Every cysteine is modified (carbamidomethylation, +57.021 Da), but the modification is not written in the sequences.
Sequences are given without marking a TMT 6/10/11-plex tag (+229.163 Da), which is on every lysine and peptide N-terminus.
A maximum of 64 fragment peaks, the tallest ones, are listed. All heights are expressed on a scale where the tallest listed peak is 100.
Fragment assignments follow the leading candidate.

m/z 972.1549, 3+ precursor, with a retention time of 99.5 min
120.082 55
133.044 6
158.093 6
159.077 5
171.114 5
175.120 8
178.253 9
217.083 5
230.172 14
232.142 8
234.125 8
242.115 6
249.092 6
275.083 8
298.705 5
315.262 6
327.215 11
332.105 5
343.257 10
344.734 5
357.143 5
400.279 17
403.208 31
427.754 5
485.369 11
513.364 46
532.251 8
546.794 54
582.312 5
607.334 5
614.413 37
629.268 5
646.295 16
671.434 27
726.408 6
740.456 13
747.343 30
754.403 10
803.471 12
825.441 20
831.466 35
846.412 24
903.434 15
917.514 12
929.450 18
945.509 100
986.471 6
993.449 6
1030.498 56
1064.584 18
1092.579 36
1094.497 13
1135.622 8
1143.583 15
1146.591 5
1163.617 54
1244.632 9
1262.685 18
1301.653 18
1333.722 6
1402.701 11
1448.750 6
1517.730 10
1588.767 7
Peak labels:
175.120  y1 +R
232.142  y2 +G
403.208  y4 +GN
532.251  y5 +E
646.295  y6 +N
747.343  y7 +T
846.412  y8 +V
993.449  y9 +M(+15.99)
1094.497  y10 +T
343.257  b1 +I
400.279  b2 +G
513.364  b3 +I
614.413  b4 +T
671.434  b5 +G
831.466  b6 +C
945.509  b7 +N
1092.579  b8 +F
1163.617  b9 +A
1262.685  b10 +V
1333.722  b11 +A
1448.750  b12 +D
158.093  y1-NH3
629.268  y6-NH3
929.450  y9-CH4SO
1030.498  y10-CH4SO
1143.583  y11-CH4SO
1244.632  y12-CH4SO
1301.653  y13-CH4SO
1402.701  y14-CH4SO
1517.730  y15-CH4SO
1588.767  y16-CH4SO
903.434  y18-NH3^2
1146.591  b9-NH3
315.262  a1
485.369  a3
803.471  a6
917.514  a7
1064.584  a8
1135.622  a9
159.077  internal-TG
171.114  internal-GI
217.083  internal-DT
249.092  internal-TM(+15.99)
275.083  internal-CN
332.105  internal-GCN
120.082  F immonium
133.044  C(cam) immonium
230.172  tag ion
Possible peptides:
  IGITGCNFAVADTGTITM(+15.99)VTNEGNGR: firm
Formula: C118[13C]4H201N34[15N]O43S2
Monoisotopic mass: 2913.4163 Da
Precursor error: +9.1 ppm
Matched intensity: 84%
Backbone bonds with an ion: 21 of 25
Source protein: Iron-sulfur cluster binding protein (Dhaf_3260, B8G1M6)
Organism: Desulfitobacterium hafniense
Stretches of unproven order: T13-I16, G23-N24

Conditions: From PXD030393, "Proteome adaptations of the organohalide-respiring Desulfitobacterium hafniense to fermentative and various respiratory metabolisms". The sample is from Desulfitobacterium hafniense DCB-2. Peptides were generated by digestion with trypsin. Which instrument and fragmentation? Orbitrap Fusion Lumos and HCD.